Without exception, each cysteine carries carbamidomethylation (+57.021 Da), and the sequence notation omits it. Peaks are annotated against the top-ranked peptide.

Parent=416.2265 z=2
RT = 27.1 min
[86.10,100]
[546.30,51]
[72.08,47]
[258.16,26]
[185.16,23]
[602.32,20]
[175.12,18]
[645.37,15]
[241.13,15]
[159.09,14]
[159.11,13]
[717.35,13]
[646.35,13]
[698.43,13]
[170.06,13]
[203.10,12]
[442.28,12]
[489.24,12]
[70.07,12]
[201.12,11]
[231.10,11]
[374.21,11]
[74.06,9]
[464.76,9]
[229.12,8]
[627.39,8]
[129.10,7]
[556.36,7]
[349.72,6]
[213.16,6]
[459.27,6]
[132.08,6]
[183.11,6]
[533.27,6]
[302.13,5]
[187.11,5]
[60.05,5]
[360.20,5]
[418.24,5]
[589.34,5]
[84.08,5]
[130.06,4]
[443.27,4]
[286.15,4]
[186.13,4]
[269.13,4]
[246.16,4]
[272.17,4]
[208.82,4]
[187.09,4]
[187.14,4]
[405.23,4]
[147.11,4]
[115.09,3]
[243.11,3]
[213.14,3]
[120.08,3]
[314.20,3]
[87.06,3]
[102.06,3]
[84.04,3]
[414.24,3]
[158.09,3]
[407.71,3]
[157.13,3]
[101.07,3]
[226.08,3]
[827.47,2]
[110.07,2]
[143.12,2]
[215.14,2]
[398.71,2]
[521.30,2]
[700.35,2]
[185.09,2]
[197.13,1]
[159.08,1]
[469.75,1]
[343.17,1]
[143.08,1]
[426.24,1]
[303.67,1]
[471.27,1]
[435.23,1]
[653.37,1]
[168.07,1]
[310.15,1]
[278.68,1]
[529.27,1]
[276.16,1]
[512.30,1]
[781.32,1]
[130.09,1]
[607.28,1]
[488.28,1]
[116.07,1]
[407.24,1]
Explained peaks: 175.12 y1 | 360.20 y3 | 459.27 y4 | 546.30 y5 | 645.37 y6 | 286.15 b2 | 529.27 b5 | 158.09 y1-NH3 | 343.17 y3-NH3 | 258.16 a2 | 407.71 prec-NH3++ | 60.05 imm. S | 72.08 imm. V | 84.04 imm. Q-NH3 | 101.07 imm. Q | 159.09 imm. W
Plausible peptides:
  WVSVGQR, probability 0.99
Mods: none; Molecular formula: C37H58N12O10; Share of listed intensity explained: 28%; Bond coverage: 6 of 6; Neutral mass: 830.438 Da; Order taken from the database: none

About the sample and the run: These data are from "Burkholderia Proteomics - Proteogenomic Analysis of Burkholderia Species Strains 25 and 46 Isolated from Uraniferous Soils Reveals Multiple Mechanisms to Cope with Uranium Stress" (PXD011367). Sample organism: Burkholderia sp. H5.7(2011). Sample details: strain: SRS-46; genome: SAMN08567954; material: cells; treatment: uranyl nitrate; dose: 1000 µM uranium; time: 1 day; medium: 4 M medium with 0.04% yeast extract. The digest was prepared with trypsin. Instrument | Q Exactive.